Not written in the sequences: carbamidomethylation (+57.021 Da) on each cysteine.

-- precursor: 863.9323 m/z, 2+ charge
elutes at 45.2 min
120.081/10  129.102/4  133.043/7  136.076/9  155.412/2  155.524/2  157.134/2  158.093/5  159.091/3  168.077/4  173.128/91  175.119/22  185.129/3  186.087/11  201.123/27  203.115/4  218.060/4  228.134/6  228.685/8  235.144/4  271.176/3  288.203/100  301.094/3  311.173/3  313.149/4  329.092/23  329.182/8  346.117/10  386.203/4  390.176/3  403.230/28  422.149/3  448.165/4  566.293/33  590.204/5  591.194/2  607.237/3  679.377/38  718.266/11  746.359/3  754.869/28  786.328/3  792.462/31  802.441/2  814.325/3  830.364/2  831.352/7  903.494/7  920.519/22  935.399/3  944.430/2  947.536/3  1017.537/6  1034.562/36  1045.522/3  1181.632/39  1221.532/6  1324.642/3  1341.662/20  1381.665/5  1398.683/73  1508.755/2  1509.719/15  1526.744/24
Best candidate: TVQGCFNQLLYDIR
Certainty: high, 99%
Modified residues: only the fixed ones
Formula: C76H119N21O23S
Mass error: -0.5 ppm
Explained intensity: 85%
Backbone bonds with an ion: 12 of 13
Fragment annotation:
120.081/10(imm F)  129.102/4(?)  133.043/7(imm C(cam))  136.076/9(imm Y)  155.412/2(?)  155.524/2(?)  157.134/2(?)  158.093/5(y1-NH3)  159.091/3(?)  168.077/4(?)  173.128/91(a2)  175.119/22(y1)  185.129/3(?)  186.087/11(int QG)  201.123/27(b2)  203.115/4(?)  218.060/4(int GC)  228.134/6(int VQ)  228.685/8(?)  235.144/4(?)  271.176/3(y2-NH3)  288.203/100(y2)  301.094/3(?)  311.173/3(b3-H2O)  313.149/4(?)  329.092/23(?)  329.182/8(b3)  346.117/10(int QGC)  386.203/4(b4)  390.176/3(int FNQ)  403.230/28(y3)  422.149/3(int CFN)  448.165/4(?)  566.293/33(y4)  590.204/5(?)  591.194/2(?)  607.237/3(?)  679.377/38(y5)  718.266/11(?)  746.359/3(?)  754.869/28(y12-H2O++)  786.328/3(?)  792.462/31(y6)  802.441/2(?)  814.325/3(?)  830.364/2(?)  831.352/7(?)  903.494/7(y7-NH3)  920.519/22(y7)  935.399/3(b8)  944.430/2(?)  947.536/3(?)  1017.537/6(y8-NH3)  1034.562/36(y8)  1045.522/3(?)  1181.632/39(y9)  1221.532/6(?)  1324.642/3(b11)  1341.662/20(y10)  1381.665/5(y11-NH3)  1398.683/73(y11)  1508.755/2(?)  1509.719/15(y12-NH3)  1526.744/24(y12)

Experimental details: The protein sample was treated with trypsin for digestion. Tandem mass spectra were obtained on Q Exactive HF by means of HCD fragmentation.